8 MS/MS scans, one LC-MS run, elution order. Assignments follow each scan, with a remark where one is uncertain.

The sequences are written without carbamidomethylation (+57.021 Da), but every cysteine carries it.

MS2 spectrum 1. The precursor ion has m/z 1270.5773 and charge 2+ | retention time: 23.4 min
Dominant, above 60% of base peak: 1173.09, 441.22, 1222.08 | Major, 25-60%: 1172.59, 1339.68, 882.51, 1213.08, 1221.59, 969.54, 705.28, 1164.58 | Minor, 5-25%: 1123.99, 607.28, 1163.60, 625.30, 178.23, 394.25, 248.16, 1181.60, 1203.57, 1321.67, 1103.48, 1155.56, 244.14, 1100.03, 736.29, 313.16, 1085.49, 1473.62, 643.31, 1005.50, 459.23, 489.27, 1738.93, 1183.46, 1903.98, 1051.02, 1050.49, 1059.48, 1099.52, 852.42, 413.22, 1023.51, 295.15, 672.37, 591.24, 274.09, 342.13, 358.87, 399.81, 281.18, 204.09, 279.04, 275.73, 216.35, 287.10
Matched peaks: y4 at 489.27 | y8 at 882.51 | y9 at 969.54 | y13 at 1339.68 | b2 at 244.14 | y13-H2O at 1321.67 | y19-H3PO4 at 1903.98 | y21-H3PO4++ at 1100.03 | b3-H3PO4 at 313.16 | b4-H3PO4 at 441.22 | b6-H3PO4 at 705.28 | b10-H3PO4 at 1103.48 | b10-H2O at 1183.46 | b14-H3PO4 at 1473.62 | precursor-H3PO4++ at 1221.59 | internal PPAK at 394.25
Peptide: RSS[Phospho]QPS[Phospho]PTTVPASDSPPAKQDVK, 45%; or RSS[Phospho]QPSPT[Phospho]TVPASDSPPAKQDVK, 25%; or RSS[Phospho]QPSPTT[Phospho]VPASDSPPAKQDVK, 10%

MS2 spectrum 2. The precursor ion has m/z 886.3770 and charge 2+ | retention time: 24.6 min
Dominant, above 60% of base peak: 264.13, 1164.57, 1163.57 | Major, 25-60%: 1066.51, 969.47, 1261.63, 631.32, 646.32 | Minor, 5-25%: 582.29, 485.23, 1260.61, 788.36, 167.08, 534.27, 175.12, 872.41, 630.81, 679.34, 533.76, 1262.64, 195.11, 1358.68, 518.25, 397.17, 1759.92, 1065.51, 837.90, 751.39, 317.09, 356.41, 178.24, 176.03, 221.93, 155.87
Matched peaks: y1 at 175.12 | y6 at 646.32 | y8 at 872.41 | y9 at 969.47 | y9++ at 485.23 | y10 at 1066.51 | y10++ at 533.76 | y11 at 1163.57 | y11++ at 582.29 | y12 at 1260.61 | y12++ at 630.81 | y13++ at 679.34 | b3-H3PO4 at 317.09 | internal PP at 195.11 | y10++ M+1 at 534.27 | y11 M+1 at 1164.57
Peptide: SCS[Phospho]PPPPPPEPTSEGR, 65%; or S[Phospho]CSPPPPPPEPTSEGR, 30%

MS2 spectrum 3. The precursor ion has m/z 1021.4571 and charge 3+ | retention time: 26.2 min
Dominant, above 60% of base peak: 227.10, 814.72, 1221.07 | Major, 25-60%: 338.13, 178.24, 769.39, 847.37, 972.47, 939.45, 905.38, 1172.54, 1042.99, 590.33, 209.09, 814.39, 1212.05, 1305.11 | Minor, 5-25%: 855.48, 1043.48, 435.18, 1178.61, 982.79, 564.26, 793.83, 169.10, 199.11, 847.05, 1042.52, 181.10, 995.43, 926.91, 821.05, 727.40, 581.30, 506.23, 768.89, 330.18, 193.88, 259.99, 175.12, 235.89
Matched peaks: y5 at 590.33 | y6 at 727.40 | y7 at 855.48 | y10 at 1178.61 | y13++ at 768.89 | y16++ at 939.45 | b2 at 227.10 | y10-NH3++ at 581.30 | y20-H3PO4++ at 1172.54 | y21-H3PO4++ at 1221.07 | y23-H3PO4++ at 1305.11 | b2-H2O at 209.09 | b3-H2O at 338.13 | b4-H2O at 435.18 | b5-H2O at 506.23 | a2 at 199.11 | internal PA at 169.10
Peptide: EPEPAPPYHS[Phospho]PEDSRDHADKHGCIIK, 90%

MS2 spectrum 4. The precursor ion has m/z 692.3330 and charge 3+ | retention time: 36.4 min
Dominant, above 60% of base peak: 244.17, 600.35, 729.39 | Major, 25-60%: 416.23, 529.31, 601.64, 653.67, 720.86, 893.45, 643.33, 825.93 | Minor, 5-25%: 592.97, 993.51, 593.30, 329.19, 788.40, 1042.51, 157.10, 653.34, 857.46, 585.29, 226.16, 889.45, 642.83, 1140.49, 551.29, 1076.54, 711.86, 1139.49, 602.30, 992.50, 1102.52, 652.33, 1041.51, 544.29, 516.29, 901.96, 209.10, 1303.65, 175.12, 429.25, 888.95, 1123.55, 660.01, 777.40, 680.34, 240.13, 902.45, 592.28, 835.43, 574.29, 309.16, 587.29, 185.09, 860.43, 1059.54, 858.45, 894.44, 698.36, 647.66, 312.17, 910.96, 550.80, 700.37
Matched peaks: y1 at 175.12 | y3 at 329.19 | y4 at 416.23 | y5 at 529.31 | y6 at 600.35 | y7 at 729.39 | y8++ at 429.25 | y10++ at 544.29 | y12 at 1303.65 | y12++ at 652.33 | y13++ at 720.86 | y14++ at 777.40 | y15++ at 825.93 | b2 at 157.10 | y3-NH3 at 312.17 | y11-NH3++ at 593.30 | y12-H2O++ at 643.33 | y13-H2O++ at 711.86 | y16-H3PO4++ at 860.43 | y17-H3PO4++ at 910.96 | b3-H2O at 240.13 | b18-H3PO4++ at 901.96 | internal SP at 185.09
Peptide: GVTS[Phospho]PLHTDTEKEAISPGR, 90%; or GVT[Phospho]SPLHTDTEKEAISPGR, 5%
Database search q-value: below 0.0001

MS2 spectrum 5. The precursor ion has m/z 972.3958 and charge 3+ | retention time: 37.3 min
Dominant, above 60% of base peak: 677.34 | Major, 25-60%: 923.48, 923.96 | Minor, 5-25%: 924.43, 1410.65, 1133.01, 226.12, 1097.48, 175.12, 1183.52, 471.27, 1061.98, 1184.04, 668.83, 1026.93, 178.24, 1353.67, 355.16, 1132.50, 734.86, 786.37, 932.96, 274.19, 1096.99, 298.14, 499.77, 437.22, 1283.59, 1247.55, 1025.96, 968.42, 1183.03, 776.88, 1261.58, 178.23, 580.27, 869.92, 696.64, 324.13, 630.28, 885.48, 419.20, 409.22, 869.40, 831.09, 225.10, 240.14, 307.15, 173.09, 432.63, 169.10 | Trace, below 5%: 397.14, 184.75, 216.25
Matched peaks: y1 at 175.12 | y5 at 471.27 | y9++ at 499.77 | y12 at 1353.67 | y12++ at 677.34 | y13++ at 734.86 | b3 at 226.12 | b4 at 355.16 | y12-NH3++ at 668.83 | y16-H3PO4++ at 869.40 | b7-H2O at 580.27 | internal PAE at 298.14
Peptide: GPAETAAADS[Phospho]EADT[Phospho]DPEEERIEAGPAR, 35%; or GPAET[Phospho]AAADSEADT[Phospho]DPEEERIEAGPAR, 30%; or GPAET[Phospho]AAADS[Phospho]EADTDPEEERIEAGPAR, 25%

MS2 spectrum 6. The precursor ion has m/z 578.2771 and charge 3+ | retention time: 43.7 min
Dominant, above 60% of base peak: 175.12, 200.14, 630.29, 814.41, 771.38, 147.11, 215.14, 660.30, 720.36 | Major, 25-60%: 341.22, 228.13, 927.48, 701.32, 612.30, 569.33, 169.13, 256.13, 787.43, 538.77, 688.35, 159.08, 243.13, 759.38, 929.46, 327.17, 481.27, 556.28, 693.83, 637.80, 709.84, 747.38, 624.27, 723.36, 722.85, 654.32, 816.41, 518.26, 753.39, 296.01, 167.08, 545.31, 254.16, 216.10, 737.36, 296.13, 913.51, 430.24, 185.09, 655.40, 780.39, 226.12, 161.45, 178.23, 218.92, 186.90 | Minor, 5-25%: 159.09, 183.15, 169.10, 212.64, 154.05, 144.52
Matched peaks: y1 at 175.12 | y4 at 430.24 | y6 at 655.40 | y9 at 929.46 | y10++ at 538.77 | y11++ at 612.30 | y12++ at 693.83 | y13++ at 737.36 | b2 at 159.08
Peptide: TGTSYFFGGCPKPASR, 99%
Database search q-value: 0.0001

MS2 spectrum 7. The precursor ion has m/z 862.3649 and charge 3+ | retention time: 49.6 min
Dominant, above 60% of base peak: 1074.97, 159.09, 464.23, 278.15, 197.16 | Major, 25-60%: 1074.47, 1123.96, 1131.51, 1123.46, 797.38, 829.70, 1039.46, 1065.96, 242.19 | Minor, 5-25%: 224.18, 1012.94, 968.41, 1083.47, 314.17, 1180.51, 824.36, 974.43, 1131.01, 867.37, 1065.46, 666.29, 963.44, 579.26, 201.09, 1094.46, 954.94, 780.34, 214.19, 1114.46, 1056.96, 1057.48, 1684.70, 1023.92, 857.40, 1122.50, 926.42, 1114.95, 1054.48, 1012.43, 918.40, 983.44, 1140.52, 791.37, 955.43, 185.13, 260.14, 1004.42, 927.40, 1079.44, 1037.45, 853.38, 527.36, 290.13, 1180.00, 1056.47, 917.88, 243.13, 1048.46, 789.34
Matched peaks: y2 at 278.15 | y3 at 464.23 | y4 at 579.26 | y4++ at 290.13 | y5 at 666.29 | y6 at 780.34 | y7 at 867.37 | y8 at 968.41 | b2 at 242.19 | y2-H2O at 260.14 | y10-H3PO4 at 1094.46 | y19-H3PO4++ at 1123.46 | y20-H3PO4++ at 1180.00 | b2-H2O at 224.18 | b18-H3PO4++ at 1012.43 | a2 at 214.19 | precursor-H3PO4+++ at 829.70 | internal IAE at 314.17 | imm. W at 159.09 | b18-H3PO4++ M+1 at 1012.94 | y19-H3PO4++ M+1 at 1123.96 | y20-H3PO4++ M+1 at 1180.51
Peptide: KIAELEEERS[Phospho]QGS[Phospho]TSNSDWMK, 95%
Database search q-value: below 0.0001

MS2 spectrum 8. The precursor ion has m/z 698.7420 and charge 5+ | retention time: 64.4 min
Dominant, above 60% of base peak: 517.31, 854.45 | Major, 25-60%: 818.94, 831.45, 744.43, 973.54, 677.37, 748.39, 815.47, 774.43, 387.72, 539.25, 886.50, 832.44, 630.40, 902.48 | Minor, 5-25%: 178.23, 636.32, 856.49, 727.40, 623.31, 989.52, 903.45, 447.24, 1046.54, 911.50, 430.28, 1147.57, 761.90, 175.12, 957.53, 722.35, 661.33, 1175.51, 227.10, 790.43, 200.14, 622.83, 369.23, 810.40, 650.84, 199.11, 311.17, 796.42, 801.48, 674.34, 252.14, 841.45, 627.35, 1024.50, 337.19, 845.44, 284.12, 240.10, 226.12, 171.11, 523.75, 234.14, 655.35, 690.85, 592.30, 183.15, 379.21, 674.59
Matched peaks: y1 at 175.12 | y7 at 677.37 | y8 at 774.43 | y8++ at 387.72 | y9 at 831.45 | y10 at 902.48 | y11 at 989.52 | y12 at 1046.54 | y13 at 1147.57 | y14++ at 622.83 | y17++ at 748.39 | y19++ at 832.44 | b11 at 1175.51 | y8-NH3++ at 379.21 | y16-H2O++ at 690.85 | b2-H2O at 240.10 | internal AGP at 226.12 | internal PPG at 252.14 | internal PAD at 284.12 | internal PPAA at 337.19 | internal PPAASD at 539.25
Peptide: EQVVT[Phospho]PPAASDIPADSPAPAPPGPTGSAGPPGPPGPR, 75%; or EQVVTPPAASDIPADS[Phospho]PAPAPPGPTGSAGPPGPPGPR, 10%; or EQVVTPPAAS[Phospho]DIPADSPAPAPPGPTGSAGPPGPPGPR, 5%

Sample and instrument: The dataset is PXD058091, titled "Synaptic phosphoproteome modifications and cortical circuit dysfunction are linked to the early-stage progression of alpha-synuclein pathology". The sample material stems from Mus musculus. Conditions of this sample: strain: C57; material: sensorimotor cortex homogenate; treatment: monomeric alpha-synuclein (control); time: 3 months post-injection; extract: phosphopeptide enrichment (PolyMAC). The enzyme used for digestion was trypsin. Instrument: Orbitrap Fusion Lumos; fragmentation: HCD.